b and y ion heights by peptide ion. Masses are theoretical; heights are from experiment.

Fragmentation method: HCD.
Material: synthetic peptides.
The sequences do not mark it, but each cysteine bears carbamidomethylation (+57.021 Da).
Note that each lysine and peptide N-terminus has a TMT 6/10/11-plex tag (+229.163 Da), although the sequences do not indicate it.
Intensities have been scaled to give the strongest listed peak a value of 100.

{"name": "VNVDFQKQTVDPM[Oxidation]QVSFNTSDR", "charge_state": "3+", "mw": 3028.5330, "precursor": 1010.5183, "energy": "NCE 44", "x": [175.119,290.146,329.239,377.178,443.282,478.226,542.350,592.269,645.385,657.377,709.414,739.337,759.938,804.445,826.369,866.985,925.437,932.504,1053.496], "int": [100,9,58,12,64,11,19,7,4,84,6,12,3,14,10,6,5,14,8], "annotation": ["y1","y2","b1","y3","b2","y4","b3","y5","b7²⁺","b4","b8²⁺","y6","b9²⁺","b5","y7","b11²⁺","y8","b6","y9"]}

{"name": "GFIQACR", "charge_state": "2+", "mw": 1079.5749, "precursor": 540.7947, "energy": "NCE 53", "x": [175.119,287.192,335.150,406.187,434.260,534.245,547.344,675.403,906.471], "int": [58,45,6,7,100,4,29,12,1], "annotation": ["y1","b1","y2","y3","b2","y4","b3","b4","b6"]}

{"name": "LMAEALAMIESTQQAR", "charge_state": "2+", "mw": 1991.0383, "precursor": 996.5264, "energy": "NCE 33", "x": [175.119,246.156,343.254,374.215,474.295,502.273,545.332,603.321,674.374,690.353,745.412,819.396,858.496,929.533,932.480,1060.573,1063.520,1134.557,1173.657,1247.641,1302.700,1318.678,1447.721,1518.758,1649.799], "int": [38,6,100,5,78,6,40,6,83,53,71,18,53,65,21,39,31,55,15,25,15,42,26,21,24], "annotation": ["y1","y2","b1","y3","b2","y4","b3","y5","b4","y6","b5","y7","b6","b7","y8","b8","y9","y10","b9","y11","b10","y12","y13","y14","y15"]}

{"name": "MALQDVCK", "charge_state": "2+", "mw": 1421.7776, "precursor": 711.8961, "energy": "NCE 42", "x": [361.211,376.276,432.248,536.306,545.332,635.375,673.390,750.402,788.417,878.460,887.486,991.544,1047.516,1062.582], "int": [100,38,89,37,30,28,12,13,50,7,6,6,2,5], "annotation": ["b1","y1","b2","y2","b3","y3","b4","y4","b5","y5","b6","y6","b7","y7"]}

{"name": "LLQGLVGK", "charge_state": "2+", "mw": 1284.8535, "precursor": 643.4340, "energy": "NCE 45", "x": [343.254,376.276,433.297,456.338,532.366,584.397,641.418,645.450,702.471,754.502,830.530,853.571,910.592,943.614], "int": [100,27,57,43,30,28,43,9,25,27,11,9,2,12], "annotation": ["b1","y1","y2","b2","y3","b3","b4","y4","y5","b5","y6","b6","b7","y7"]}

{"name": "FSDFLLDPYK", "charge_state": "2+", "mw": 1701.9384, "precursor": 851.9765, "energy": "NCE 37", "x": [376.276,377.239,464.271,539.339,579.298,636.392,726.366,751.419,839.450,864.503,952.534,977.587,1067.561,1124.655,1326.714,1327.677], "int": [26,11,5,6,44,100,19,8,17,4,8,2,37,3,2,1], "annotation": ["y1","b1","b2","y2","b3","y3","b4","y4","b5","y5","b6","y6","b7","y7","y9","b9"]}

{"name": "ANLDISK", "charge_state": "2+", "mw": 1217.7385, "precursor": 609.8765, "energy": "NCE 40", "x": [301.207,376.276,415.250,463.308,528.334,576.392,643.361,691.419,756.445,804.503,843.477,918.546], "int": [42,47,39,48,14,40,100,20,17,7,9,8], "annotation": ["b1","y1","b2","y2","b3","y3","b4","y4","b5","y5","b6","y6"]}

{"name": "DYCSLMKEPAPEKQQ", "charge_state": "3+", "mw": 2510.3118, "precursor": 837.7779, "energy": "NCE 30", "x": [147.076,345.197,429.748,508.260,513.793,632.393,668.291,678.856,743.378,755.323,756.943,791.904,822.463,827.423,858.488,868.407,922.521,940.470,999.448,1026.578,1084.068,1155.621], "int": [19,47,15,7,9,12,5,27,100,10,9,14,17,45,47,12,6,12,7,61,14,11], "annotation": ["y1","b1","y5²⁺","b2","y7²⁺","y3","b3","b7²⁺","b8²⁺","b4","y9²⁺","b9²⁺","y10²⁺","b10²⁺","y5","b5","y12²⁺","b12²⁺","b6","y7","y14²⁺","y8"]}

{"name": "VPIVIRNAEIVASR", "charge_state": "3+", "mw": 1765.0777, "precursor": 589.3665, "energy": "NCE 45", "x": [175.119,262.151,329.239,333.188,426.291,432.257,454.318,508.286,539.375,545.341,546.858,564.828,611.379,614.362,638.444,667.922,670.904,674.383,717.456,719.430,745.420,751.528,859.463], "int": [73,9,100,12,9,13,5,2,41,17,4,2,31,3,26,7,1,9,2,19,9,3,17], "annotation": ["y1","y2","b1","y3","b2","y4","b6²⁺","y9²⁺","b3","y5","b8²⁺","y10²⁺","b9²⁺","y11²⁺","b4","b10²⁺","y12²⁺","y6","b11²⁺","y13²⁺","y7","b5","y8"]}

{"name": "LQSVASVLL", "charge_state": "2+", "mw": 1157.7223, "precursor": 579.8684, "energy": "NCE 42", "x": [132.102,245.186,343.254,471.313,558.345,657.413,728.450,815.482,816.483,914.551,1027.635], "int": [9,28,26,35,94,68,79,100,27,10,2], "annotation": ["y1","y2","b1","b2","b3","b4","b5","b6","y8","b7","b8"]}